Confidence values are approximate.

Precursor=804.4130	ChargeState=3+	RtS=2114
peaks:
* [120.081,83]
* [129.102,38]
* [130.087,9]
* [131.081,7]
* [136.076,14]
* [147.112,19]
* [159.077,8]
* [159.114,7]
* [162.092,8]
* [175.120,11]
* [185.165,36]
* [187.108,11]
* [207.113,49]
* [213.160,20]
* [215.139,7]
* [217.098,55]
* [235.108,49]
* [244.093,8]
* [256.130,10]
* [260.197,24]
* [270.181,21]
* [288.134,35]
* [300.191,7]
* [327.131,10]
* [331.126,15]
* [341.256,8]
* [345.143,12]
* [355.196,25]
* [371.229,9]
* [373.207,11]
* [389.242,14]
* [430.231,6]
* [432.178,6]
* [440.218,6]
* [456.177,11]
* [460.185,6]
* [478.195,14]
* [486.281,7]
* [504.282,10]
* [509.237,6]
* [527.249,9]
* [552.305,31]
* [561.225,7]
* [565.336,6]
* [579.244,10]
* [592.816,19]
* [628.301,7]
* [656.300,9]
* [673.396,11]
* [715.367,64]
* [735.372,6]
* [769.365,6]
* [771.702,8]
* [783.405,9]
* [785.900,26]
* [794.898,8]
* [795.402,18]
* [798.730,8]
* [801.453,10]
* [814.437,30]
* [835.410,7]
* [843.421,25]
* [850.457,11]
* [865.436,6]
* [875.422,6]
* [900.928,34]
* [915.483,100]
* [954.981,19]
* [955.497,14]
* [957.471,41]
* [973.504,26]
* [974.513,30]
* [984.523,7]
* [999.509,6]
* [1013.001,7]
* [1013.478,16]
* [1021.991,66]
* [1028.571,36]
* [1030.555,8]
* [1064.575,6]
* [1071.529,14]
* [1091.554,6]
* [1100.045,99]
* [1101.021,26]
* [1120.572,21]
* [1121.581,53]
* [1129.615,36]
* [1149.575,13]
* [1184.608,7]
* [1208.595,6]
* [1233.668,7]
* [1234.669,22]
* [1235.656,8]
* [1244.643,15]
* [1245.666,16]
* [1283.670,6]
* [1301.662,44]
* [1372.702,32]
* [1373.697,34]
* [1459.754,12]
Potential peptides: {"IVGVELDDTAVDLETFEHPRR": "almost certain"}
Modified residues: none
Formula: C105H167N29O36
Theoretical neutral mass: 2410.2129 Da
Error: +1.8 ppm
Share of listed intensity explained: 28%
From protein: tRNA/rRNA methyltransferase (SpoU) (Celly_3049, F0RDC4)
Neutral mass: 2410.217 Da
Ion assignments: 120.081: imm(F); 175.120: y1; 185.165: a2; 213.160: b2; 270.181: b3; 565.336: y4; 592.816: y9^2; 735.372: y12^2; 785.900: y13^2; 798.730: precursor-17^3; 843.421: y14^2; 900.928: y15^2; 957.471: y16^2; 1013.001: y17-18^2; 1013.478: y17-17^2; 1021.991: y17^2; 1071.529: y8; 1100.045: y19^2; 1149.575: y20^2; 1184.608: y9
Likely also present: FSAGDTITVYYEIK, 2+, precursor 803.91. Ions: 147.112: y1; 235.108: b2; 260.197: y2; 389.242: y3; 478.195: b5; 552.305: y4; 579.244: b6; 715.367: y5; 814.437: y6; 915.483: y7; 1028.571: y8; 1129.615: y9; 1244.643: y10; 1301.662: y11; 1372.702: y12

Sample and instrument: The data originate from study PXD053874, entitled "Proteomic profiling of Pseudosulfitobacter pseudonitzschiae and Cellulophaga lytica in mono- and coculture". Species in the dataset: Cellulophaga lytica and Pseudosulfitobacter pseudonitzschiae. The sample: material: cells from agar colonies; medium: RMAR agar (1.2% agar). Cleaved with trypsin. Acquisition details: instrument Orbitrap Exploris 480, fragmentation HCD.